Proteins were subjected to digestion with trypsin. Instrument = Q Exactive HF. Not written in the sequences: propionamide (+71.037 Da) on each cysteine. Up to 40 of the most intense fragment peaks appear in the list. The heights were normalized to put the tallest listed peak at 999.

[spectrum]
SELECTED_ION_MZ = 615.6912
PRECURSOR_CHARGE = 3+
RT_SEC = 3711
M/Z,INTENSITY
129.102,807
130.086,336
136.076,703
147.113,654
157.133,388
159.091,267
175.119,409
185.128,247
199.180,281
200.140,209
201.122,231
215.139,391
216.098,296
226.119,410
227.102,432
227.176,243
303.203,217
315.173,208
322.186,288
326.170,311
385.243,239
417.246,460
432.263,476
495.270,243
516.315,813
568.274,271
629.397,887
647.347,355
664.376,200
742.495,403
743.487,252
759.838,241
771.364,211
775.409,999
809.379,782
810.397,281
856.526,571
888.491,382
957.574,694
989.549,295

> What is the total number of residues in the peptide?
Its length is 17 residues.

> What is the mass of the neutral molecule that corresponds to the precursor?
Multiplying (m/z − 1.00728) by 3 gives a neutral mass of 1844.052 Da.

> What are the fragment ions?
147.113 = y1, 303.203 = y3, 417.246 = y4, 516.315 = y5, 629.397 = y6, 856.526 = y8, 957.574 = y9, 432.263 = b4, 647.347 = b6, 775.409 = b7, 888.491 = b8, 989.549 = b9, 495.270 = b9^2, 129.102 = y1-18, 130.086 = y1-17, 315.173 = b6-18^2, 199.180 = int(LL-28), 215.139 = int(LT), 216.098 = int(SQ), 227.176 = int(LL)

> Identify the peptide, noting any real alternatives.
KGFVSQQLTNLLVNGVK
Certainty: 0.99

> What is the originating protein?
Arginine--tRNA ligase, cytoplasmic (RARS1, A7YW98), residues 168 to 184.

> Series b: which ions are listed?
b4, b6, b7, b8 and b9.

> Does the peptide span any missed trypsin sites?
1, located after K1.